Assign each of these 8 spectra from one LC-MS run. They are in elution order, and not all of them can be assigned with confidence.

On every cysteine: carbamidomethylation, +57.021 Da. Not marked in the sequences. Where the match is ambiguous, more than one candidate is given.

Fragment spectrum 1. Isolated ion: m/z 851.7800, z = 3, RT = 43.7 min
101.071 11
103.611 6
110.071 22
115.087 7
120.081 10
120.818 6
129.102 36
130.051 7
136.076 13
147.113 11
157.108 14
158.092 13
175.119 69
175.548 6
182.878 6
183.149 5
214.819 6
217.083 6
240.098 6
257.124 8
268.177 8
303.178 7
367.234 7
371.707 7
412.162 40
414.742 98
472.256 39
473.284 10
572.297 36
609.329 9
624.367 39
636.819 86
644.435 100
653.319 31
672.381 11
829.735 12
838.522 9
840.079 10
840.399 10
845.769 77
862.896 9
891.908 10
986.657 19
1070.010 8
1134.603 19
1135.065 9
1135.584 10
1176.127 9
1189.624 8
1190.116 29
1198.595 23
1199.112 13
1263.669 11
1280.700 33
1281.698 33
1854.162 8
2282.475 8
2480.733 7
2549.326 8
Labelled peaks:
101.071  imm(Q)
157.108  y1-H2O
158.092  y1-NH3
175.119  y1
257.124  int. QQ
268.177  b2-NH3
303.178  y2
414.742  y7++
472.256  y8++
473.284  y4
572.297  y10++
636.819  y11++
672.381  y6
838.522  b7
845.769  precursor-H2O+++
1070.010  y19-NH3++
1135.065  y20++
1190.116  b21++
1199.112  y21++
1281.698  b11
Best match: RKIQALQQQ[Deamidated]ADEAEDRAQGLQR
P(correct): 0.30
Lower-ranked matches: RKIQALQQ[Deamidated]QADEAEDRAQGLQR (0.30); RKIQALQQQADEAEDRAQGLQR with an M+1 precursor (0.25); RKIQ[Deamidated]ALQQQADEAEDRAQGLQR (0.05)
From protein: Tropomyosin alpha-4 chain (TPM4, P67936)
Observed mass: 2552.318 Da

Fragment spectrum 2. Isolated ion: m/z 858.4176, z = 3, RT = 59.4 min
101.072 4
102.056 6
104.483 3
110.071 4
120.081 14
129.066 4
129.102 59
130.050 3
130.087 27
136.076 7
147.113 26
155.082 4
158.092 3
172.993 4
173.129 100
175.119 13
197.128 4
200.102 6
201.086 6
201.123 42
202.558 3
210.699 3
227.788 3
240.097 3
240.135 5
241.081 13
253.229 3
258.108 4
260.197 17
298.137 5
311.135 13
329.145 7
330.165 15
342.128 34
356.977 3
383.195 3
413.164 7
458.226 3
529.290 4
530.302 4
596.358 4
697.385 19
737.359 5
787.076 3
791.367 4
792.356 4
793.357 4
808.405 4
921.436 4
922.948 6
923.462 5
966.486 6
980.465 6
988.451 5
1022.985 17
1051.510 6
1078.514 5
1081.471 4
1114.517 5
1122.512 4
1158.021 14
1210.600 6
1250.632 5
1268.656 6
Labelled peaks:
101.072  imm(Q)
102.056  imm(E)
129.102  y1-H2O
130.087  y1-NH3
136.076  imm(Y)
147.113  y1
173.129  a2
200.102  int. AQ
201.086  int. EA
201.123  b2
260.197  y2
311.135  int. EAQ-H2O
329.145  int. EAQ
330.165  b3
383.195  b4-H2O
793.357  y6-NH3
922.948  y14++
966.486  y7
1022.985  y16++
1078.514  y17-NH3++
Best match: SLEAQAEKYSQKEDRYEEEIK
P(correct): 0.90
Chemical formula: C110H173N29O42
Precursor mass error: +0.7 ppm
Bond coverage: 7 of 20
From protein: Tropomyosin alpha-1 chain (TPM1, P09493)
Observed mass: 2572.231 Da

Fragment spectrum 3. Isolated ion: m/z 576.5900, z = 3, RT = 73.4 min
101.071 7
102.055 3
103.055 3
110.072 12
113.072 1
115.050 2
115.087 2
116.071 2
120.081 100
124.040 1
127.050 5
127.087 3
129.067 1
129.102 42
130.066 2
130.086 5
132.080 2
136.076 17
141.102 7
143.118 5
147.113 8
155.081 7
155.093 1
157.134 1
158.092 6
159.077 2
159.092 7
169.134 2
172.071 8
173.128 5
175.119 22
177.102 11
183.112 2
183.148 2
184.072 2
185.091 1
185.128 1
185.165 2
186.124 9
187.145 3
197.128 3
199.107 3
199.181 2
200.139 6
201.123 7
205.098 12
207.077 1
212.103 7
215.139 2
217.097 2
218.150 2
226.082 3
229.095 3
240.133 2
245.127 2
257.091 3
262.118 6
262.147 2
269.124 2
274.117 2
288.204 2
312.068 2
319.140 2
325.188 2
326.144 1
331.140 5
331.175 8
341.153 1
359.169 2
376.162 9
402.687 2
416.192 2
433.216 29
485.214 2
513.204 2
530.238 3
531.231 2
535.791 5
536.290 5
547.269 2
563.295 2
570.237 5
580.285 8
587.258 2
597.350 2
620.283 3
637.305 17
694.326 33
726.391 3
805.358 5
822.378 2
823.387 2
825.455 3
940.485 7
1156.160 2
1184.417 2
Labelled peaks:
101.071  imm(Q)
115.050  int. GG
120.081  imm(F)
127.087  int. PG-CO
155.081  int. PG
158.092  y1-NH3
172.071  int. GN
175.119  y1
177.102  a2
205.098  b2
212.103  int. NP
229.095  int. GGN
245.127  y2-NH3
262.118  b3
262.147  y2
269.124  int. GNP
319.140  int. FGN
326.144  int. GGNP
359.169  y3-NH3
376.162  b4
402.687  y8-H2O++
416.192  y4-NH3
433.216  y4
513.204  b6-NH3
530.238  b6
570.237  b7-NH3
580.285  y5
587.258  b7
620.283  y6-NH3
637.305  y6
694.326  y7
805.358  y8-NH3
822.378  y8
Best match: FGGNPGGFGN[Deamidated]QGGFGNSR
P(correct): 0.90
Lower-ranked matches: FGGNPGGFGNQ[Deamidated]GGFGNSR (0.10)
Chemical formula: C74H102N24O25
Precursor mass error: +2.0 ppm
Bond coverage: 12 of 17
From protein: TAR DNA-binding protein 43 (TARDBP, Q13148)
Observed mass: 1726.748 Da

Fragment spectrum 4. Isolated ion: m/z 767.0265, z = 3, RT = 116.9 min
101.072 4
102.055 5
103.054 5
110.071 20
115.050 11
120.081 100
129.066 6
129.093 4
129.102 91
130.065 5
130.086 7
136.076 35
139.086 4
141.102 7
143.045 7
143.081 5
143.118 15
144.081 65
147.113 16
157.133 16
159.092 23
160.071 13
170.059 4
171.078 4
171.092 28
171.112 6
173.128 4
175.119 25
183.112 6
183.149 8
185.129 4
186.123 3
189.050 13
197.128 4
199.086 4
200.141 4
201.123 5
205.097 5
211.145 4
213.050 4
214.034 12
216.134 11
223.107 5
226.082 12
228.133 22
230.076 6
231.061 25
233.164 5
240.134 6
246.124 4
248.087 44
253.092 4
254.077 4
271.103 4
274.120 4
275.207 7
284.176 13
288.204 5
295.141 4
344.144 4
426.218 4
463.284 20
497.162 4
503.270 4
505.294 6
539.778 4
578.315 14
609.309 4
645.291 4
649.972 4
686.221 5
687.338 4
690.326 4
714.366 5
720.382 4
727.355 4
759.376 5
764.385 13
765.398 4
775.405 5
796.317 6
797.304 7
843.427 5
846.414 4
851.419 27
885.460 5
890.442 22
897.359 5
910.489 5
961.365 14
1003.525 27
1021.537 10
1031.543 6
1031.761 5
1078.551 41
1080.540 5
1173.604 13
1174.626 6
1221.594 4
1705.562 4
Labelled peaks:
101.072  imm(Q)
120.081  imm(F)
129.102  y1-H2O
130.086  y1-NH3
147.113  y1
159.092  imm(W)
228.133  int. IGG
275.207  y2
426.218  y7++
463.284  y4
539.778  y10++
578.315  y5
764.385  y6
851.419  y7
885.460  y16++
961.365  b8
1003.525  y9-H2O
1021.537  y9
1078.551  y10
1173.604  y11-H2O
1174.626  y11-NH3
Best match: [Carbamyl]-N[Deamidated]QQDDGKMFIGGLSWDTSKK
P(correct): 0.40
Lower-ranked matches: [Carbamyl]-NQ[Deamidated]QDDGKMFIGGLSWDTSKK (0.30); [Carbamyl]-NQQ[Deamidated]DDGKMFIGGLSWDTSKK (0.25)
From protein: Heterogeneous nuclear ribonucleoprotein D-like (HNRNPDL, O14979)
Observed mass: 2298.058 Da

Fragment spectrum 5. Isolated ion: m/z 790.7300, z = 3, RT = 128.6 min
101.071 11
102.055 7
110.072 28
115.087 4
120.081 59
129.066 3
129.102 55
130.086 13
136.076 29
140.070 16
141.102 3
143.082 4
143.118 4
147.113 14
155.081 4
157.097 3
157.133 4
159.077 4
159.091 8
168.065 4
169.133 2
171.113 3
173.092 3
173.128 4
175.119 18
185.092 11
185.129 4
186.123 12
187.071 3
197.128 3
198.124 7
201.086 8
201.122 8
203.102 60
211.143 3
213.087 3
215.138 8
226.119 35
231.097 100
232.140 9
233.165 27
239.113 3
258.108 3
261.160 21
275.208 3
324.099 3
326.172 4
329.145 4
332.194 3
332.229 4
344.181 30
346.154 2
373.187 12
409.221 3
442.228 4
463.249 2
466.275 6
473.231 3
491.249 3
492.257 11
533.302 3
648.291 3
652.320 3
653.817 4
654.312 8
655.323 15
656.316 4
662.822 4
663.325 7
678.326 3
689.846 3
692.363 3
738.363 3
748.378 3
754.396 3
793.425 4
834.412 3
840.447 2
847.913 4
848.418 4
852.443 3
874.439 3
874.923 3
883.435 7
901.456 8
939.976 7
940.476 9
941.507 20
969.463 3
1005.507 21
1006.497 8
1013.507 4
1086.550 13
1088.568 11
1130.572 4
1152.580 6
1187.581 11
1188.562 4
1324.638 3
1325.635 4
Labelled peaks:
101.071  imm(Q)
102.055  imm(E)
110.072  imm(H)
115.087  int. AA-CO
120.081  imm(F)
129.102  y1-H2O
130.086  y1-NH3
136.076  imm(Y)
143.082  int. AA
143.118  int. GI-CO
147.113  y1
157.133  int. IA-CO
159.077  int. TG
171.113  int. GI
173.092  int. AE-CO
185.129  int. IA
186.123  int. GK
187.071  int. EG
201.086  int. AE
203.102  a2
213.087  b2-H2O
231.097  b2
233.165  int. LF-CO
239.113  int. HT
258.108  int. AEG
261.160  int. LF
275.208  y2
324.099  int. YC
326.172  b3-H2O
329.145  int. AAEG
332.194  int. FIA
332.229  y3
344.181  b3
346.154  int. CGK
409.221  int. GIHT
473.231  b4-H2O
491.249  b4
492.257  y4
653.817  y11-H2O++
654.312  y11-NH3++
655.323  y5
662.822  y11++
663.325  y11++ isotope
754.396  y6
847.913  y15++
848.418  y15++ isotope
874.439  y16-H2O++
874.923  y16-NH3++
883.435  y16++
901.456  y7
939.976  y17++
940.476  y17++ isotope
1013.507  y18++
1086.550  y9
1187.581  y10
1324.638  y11
1325.635  y11 isotope
Best match: TELFIAAEGIHTGQFVYCGKK with an M+1 precursor
P(correct): 0.85
Lower-ranked matches: TELFIAAEGIHTGQ[Deamidated]FVYCGKK (0.05)
Chemical formula: C108H165N27O31S
Bond coverage: 15 of 20
From protein: Large ribosomal subunit protein uL2 (RPL8, P62917)
Observed mass: 2369.168 Da (M+1 peak)

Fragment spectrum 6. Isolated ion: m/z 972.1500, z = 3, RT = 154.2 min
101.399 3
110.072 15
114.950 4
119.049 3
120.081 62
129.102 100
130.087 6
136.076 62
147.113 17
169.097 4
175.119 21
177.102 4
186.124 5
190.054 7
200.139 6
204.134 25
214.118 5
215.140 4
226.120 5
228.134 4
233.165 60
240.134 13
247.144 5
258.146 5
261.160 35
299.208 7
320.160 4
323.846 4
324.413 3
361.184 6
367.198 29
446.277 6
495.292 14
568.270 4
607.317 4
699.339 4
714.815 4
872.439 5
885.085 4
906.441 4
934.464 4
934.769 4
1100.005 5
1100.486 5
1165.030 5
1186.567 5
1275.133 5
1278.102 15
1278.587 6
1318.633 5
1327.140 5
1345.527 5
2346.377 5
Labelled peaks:
120.081  imm(F)
129.102  y1-H2O
130.087  y1-NH3
136.076  imm(Y)
147.113  y1
186.124  y2-H2O
200.139  int. NL-CO
204.134  y2
214.118  int. VGG
228.134  int. NL
233.165  a2
240.134  int. KE-H2O
247.144  int. FV
258.146  int. KE
261.160  b2
299.208  int. GIK
361.184  int. FVGG
367.198  y3
495.292  y4
934.464  y7
1100.005  y17++
1327.140  y22++
Best match: IFVGGIKEDTEEYNLRDYFEKYGK with an M+1 precursor
P(correct): 0.85
Chemical formula: C134H197N31O42
Bond coverage: 7 of 23
From protein: Heterogeneous nuclear ribonucleoprotein A3 (HNRNPA3, P51991)
Observed mass: 2913.428 Da (M+1 peak)

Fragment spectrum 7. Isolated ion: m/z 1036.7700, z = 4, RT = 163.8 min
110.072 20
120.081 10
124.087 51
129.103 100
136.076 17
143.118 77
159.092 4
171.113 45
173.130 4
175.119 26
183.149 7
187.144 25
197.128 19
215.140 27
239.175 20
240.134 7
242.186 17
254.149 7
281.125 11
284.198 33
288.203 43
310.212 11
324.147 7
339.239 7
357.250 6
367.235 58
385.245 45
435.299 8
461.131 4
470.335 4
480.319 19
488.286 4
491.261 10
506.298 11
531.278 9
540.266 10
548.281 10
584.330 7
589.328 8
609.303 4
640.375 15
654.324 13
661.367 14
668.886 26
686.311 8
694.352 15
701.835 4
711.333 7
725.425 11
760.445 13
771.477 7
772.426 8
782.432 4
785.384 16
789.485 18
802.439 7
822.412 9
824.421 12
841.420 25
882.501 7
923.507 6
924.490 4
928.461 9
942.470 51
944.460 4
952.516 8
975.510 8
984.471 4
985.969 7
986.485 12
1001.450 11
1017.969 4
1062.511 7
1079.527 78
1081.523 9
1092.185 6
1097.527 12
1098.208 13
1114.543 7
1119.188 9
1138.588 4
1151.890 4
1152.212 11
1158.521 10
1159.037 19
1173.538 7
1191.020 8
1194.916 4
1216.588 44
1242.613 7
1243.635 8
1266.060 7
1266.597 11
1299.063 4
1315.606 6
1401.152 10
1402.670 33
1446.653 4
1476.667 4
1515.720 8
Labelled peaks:
110.072  imm(H)
120.081  imm(F)
136.076  imm(Y)
143.118  a2
159.092  imm(W)
171.113  b2
175.119  y1
187.144  int. LT-CO
197.128  int. LT-H2O
215.140  int. LT
242.186  int. LK
284.198  b3
288.203  y2
324.147  int. WH
357.250  a4
367.235  b4-H2O
385.245  b4
480.319  b5-H2O
506.298  int. TLKY
540.266  y8++
694.352  y5
701.835  y10++
771.477  b7-H2O
789.485  b7
841.420  y6
942.470  y7
1062.511  y8-NH3
1079.527  y8
1119.188  y26+++
1173.538  y27+++
1216.588  y9
1402.670  y10
Best match: GILTLKYPMEHGIITNWDDMEK[Carbamyl]IWHHTFYNELR
P(correct): 0.80
Lower-ranked matches: GILTLK[Carbamyl]YPMEHGIITNWDDMEKIWHHTFYNELR (0.05)
Observed mass: 4143.051 Da

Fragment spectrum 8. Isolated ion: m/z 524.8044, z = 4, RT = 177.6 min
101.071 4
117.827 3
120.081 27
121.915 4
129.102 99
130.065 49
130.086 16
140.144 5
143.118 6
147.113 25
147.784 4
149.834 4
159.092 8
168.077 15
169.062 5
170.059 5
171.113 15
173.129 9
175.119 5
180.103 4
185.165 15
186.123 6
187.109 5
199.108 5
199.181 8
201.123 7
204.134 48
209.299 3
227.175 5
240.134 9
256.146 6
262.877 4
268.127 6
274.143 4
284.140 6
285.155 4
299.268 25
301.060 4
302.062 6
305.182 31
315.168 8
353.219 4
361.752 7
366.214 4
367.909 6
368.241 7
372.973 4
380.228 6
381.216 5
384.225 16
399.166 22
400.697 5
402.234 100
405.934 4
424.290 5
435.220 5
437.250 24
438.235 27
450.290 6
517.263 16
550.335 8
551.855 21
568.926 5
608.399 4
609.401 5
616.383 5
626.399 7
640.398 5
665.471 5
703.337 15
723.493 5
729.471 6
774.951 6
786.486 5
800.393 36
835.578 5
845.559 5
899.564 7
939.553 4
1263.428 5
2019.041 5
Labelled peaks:
101.071  a1
129.102  y1-H2O
130.086  y1-NH3
143.118  int. LG-CO
147.113  y1
159.092  imm(W)
168.077  b2-H2O
169.062  b2-NH3
171.113  int. LG
186.123  y2-H2O
187.109  y2-NH3
199.108  int. PT
204.134  y2
256.146  int. PW-CO
268.127  b3-NH3
284.140  int. PW
285.155  b3
305.182  y3
380.228  b4-H2O
381.216  b4-NH3
384.225  y4-H2O
399.166  int. PWD
400.697  y7++
402.234  y4
437.250  b5-H2O
438.235  b5-NH3
517.263  y5
550.335  b6-H2O
640.398  b12-NH3++
703.337  y6
800.393  y7
Best match: QGVLGIKVKIM[Oxidation]LPWDPTGK
P(correct): 0.90
Chemical formula: C97H162N24O25S
Precursor mass error: +1.0 ppm
Bond coverage: 8 of 18
From protein: Small ribosomal subunit protein uS3 (RPS3, P23396)
Observed mass: 2095.188 Da

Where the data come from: The sample was sourced from Homo sapiens. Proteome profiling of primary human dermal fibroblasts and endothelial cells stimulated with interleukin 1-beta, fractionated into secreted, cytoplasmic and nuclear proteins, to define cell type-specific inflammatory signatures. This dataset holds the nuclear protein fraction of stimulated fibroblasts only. Interleukin 1-beta stimulated fibroblasts fractionated into nuclear proteins; bottom-up digestion, data-dependent LC-MS/MS on a Q Exactive Orbitrap, MaxQuant label-free quantification. The sample: material: fibroblast cells; treatment: interleukin 1-beta; extract: nuclear protein fraction; method: data-dependent LC-MS/MS, Q Exactive, label-free. The protein sample was treated with trypsin for digestion. Which fragmentation method? HCD.